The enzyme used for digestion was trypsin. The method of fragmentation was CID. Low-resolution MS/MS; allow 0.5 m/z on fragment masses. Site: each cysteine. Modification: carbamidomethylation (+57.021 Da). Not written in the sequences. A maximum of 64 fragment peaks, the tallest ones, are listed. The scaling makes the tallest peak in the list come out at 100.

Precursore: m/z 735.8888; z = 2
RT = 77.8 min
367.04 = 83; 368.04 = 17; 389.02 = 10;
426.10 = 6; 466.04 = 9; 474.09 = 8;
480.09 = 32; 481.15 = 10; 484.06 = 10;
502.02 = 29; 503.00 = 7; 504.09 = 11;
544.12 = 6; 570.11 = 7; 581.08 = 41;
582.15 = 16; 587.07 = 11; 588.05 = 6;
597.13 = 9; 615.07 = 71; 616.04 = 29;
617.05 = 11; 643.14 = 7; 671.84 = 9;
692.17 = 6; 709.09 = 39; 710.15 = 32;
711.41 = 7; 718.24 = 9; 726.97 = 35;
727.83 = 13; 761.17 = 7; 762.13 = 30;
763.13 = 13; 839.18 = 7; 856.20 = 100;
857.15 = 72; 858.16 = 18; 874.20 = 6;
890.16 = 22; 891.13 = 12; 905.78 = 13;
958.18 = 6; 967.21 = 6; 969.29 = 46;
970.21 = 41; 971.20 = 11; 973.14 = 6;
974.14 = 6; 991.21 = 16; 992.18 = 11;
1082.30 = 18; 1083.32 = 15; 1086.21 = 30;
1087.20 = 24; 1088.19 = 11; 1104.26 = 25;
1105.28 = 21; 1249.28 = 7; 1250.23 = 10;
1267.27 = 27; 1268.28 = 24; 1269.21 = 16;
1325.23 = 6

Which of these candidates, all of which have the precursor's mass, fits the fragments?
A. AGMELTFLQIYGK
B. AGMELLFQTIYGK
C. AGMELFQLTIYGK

Which one? B, AGMELLFQTIYGK. The number of matched b and y ions is 10 for A, 16 for B and 12 for C.

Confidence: 0.99
Fragment assignments: 367.04: y3, 480.09: y4, 581.08: y5, 709.09: y6, 856.20: y7, 969.29: y8, 1082.30: y9, 671.84: y11²⁺, 389.02: b4, 502.02: b5, 615.07: b6, 762.13: b7, 890.16: b8, 991.21: b9, 1104.26: b10, 1267.27: b11, 692.17: y6-NH3, 839.18: y7-NH3, 484.06: b5-H2O, 973.14: b9-H2O, 974.14: b9-NH3, 1249.28: b11-H2O, 474.09: a5, 587.07: a6, 597.13: b6-H2O or y10-H2O²⁺, 726.97: p-H2O²⁺, 368.04: y3 13C, 481.15: y4 13C, 503.00: b5 13C, 582.15: y5 13C, 616.04: b6 13C, 763.13: b7 13C, 891.13: b8 13C, 992.18: b9 13C, 1083.32: y9 13C, 1105.28: b10 13C, 1268.28: b11 13C